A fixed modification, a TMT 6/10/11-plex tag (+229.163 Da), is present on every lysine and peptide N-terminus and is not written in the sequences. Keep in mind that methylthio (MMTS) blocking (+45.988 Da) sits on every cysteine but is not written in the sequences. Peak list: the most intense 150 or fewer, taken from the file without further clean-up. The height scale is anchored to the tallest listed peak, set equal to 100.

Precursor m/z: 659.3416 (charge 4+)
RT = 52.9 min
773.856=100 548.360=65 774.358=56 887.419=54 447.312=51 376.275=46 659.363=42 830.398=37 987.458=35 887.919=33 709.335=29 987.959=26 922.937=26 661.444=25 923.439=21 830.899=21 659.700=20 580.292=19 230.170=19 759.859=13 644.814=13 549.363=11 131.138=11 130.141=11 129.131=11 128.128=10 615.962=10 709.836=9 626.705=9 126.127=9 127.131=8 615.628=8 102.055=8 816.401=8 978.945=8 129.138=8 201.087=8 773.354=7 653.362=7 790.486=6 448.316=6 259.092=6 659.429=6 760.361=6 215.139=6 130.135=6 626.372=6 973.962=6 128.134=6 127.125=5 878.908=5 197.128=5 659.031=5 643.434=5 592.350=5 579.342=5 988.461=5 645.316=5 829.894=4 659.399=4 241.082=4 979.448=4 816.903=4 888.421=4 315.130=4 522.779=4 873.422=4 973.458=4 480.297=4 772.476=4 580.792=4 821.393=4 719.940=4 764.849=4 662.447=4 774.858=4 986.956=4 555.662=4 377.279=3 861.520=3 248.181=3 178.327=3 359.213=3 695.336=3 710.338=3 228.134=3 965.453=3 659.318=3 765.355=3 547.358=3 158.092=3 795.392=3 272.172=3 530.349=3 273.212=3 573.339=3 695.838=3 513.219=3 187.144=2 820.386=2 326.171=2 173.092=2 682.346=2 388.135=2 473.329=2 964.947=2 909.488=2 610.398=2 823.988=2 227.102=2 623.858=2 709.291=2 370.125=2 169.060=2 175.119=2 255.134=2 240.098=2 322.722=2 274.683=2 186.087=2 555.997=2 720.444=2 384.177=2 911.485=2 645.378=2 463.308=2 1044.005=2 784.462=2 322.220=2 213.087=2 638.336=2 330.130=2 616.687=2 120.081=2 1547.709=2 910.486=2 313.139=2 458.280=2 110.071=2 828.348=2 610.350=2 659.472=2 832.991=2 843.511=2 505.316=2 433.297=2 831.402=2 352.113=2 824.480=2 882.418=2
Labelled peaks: 102.055 [imm. E], 126.127 [tag reporter], 127.125 [tag reporter], 127.131 [tag reporter], 128.128 [tag reporter], 128.134 [tag reporter], 129.131 [tag reporter], 129.138 [tag reporter], 130.135 [tag reporter], 130.141 [tag reporter], 131.138 [tag reporter], 158.092 [internal NA-CO], 173.092 [internal TA], 186.087 [internal NA], 187.144 [internal LT-CO], 197.128 [internal LT-H2O], 201.087 [internal AE], 215.139 [internal LT], 228.134 [internal IN], 230.170 [whole tag], 241.082 [internal EE-H2O], 259.092 [internal EE], 274.683 [y3++], 315.130 [internal NAE], 322.220 [y4-H2O++], 359.213 [b1], 370.125 [internal EEE-H2O], 376.275 [y1], 377.279 [y1 M+1], 388.135 [internal EEE], 447.312 [y2], 448.316 [y2 M+1], 458.280 [b2], 522.779 [b7++], 530.349 [y3-H2O], 548.360 [y3], 549.363 [y3 M+1], 580.292 [b8++], 580.792 [b8++ M+1], 643.434 [y4-H2O], 644.814 [b9++], 645.316 [b9++ M+1], 661.444 [y4], 662.447 [y4 M+1], 709.335 [b10++], 709.836 [b10++ M+1], 710.338 [b10++ M+2], 764.849 [b11-H2O++], 765.355 [b11-H2O++ M+1], 772.476 [y5-H2O], 773.856 [b11++], 774.358 [b11++ M+1], 774.858 [b11++ M+2], 790.486 [y5], 821.393 [b12-H2O++], 830.398 [b12++], 830.899 [b12++ M+1], 831.402 [b12++ M+2], 843.511 [y6-H2O], 861.520 [y6], 878.908 [b13-NH3++], 887.419 [b13++], 887.919 [b13++ M+1], 888.421 [b13++ M+2], 922.937 [b14++], 923.439 [b14++ M+1], 978.945 [b15-NH3++], 979.448 [b15-NH3++ M+1], 987.458 [b15++], 987.959 [b15++ M+1], 988.461 [b15++ M+2], 1044.005 [b16++]
Peptide matches: {"EVTERAEDEEEINAELTAK": "very high"}
Mass error: -2.5 ppm
Bond coverage: 14 of 18
Observed mass: 2633.337 Da

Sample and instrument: The sample was sourced from Mus musculus. Peptides were produced with trypsin as the protease. The instrument was Orbitrap Fusion Lumos.